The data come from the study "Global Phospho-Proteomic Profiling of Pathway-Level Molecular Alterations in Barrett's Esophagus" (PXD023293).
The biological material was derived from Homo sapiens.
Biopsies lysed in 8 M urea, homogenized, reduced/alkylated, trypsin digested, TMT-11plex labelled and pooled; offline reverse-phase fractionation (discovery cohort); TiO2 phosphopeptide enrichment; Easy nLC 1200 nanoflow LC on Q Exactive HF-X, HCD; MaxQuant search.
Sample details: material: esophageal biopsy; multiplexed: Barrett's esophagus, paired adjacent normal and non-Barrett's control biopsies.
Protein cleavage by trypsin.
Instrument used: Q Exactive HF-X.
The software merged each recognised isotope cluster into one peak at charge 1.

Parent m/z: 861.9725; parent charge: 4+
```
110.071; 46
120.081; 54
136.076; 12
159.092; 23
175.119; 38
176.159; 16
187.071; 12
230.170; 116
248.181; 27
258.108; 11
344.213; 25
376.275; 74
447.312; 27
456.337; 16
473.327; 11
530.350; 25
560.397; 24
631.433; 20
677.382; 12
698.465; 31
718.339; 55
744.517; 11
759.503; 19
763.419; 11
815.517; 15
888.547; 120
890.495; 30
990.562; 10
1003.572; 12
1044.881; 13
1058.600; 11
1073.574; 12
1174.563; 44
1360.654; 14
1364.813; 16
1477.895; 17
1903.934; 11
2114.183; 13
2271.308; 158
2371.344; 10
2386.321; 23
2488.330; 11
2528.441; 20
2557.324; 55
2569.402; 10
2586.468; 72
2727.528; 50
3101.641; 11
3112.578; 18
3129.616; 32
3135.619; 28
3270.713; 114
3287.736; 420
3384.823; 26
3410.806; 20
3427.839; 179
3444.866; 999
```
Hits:
- [+229.1629]-NMQDLVEDFK[+229.1629]NK[+229.1629]YEDEINK[+229.1629]R	90%
Modified residues: a TMT 6/10/11-plex tag on the N-terminus, a TMT 6/10/11-plex tag on K10, a TMT 6/10/11-plex tag on K12 and a TMT 6/10/11-plex tag on K19
Elemental formula: C140[13C]16H250N34[15N]4O46S
Calculated monoisotopic mass: 3443.8530 Da
Explained intensity: 54%
Cleavages seen: 8 of 19
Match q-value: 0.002
Measured neutral mass: 3443.861 Da
Annotation: Imm-F (120.081) | Imm-Y (136.076) | y1 (175.119) | whole tag (230.170) | b1 (344.213) | b4 (718.339) | y4 (759.503) | y5 (888.547) | y6 (1003.572) | b8 (1174.563) | y12 (2271.308) | y13 (2386.321) | b15 (2557.324) | y16 (2727.528) | y19 (3101.641) | precursor (3444.866)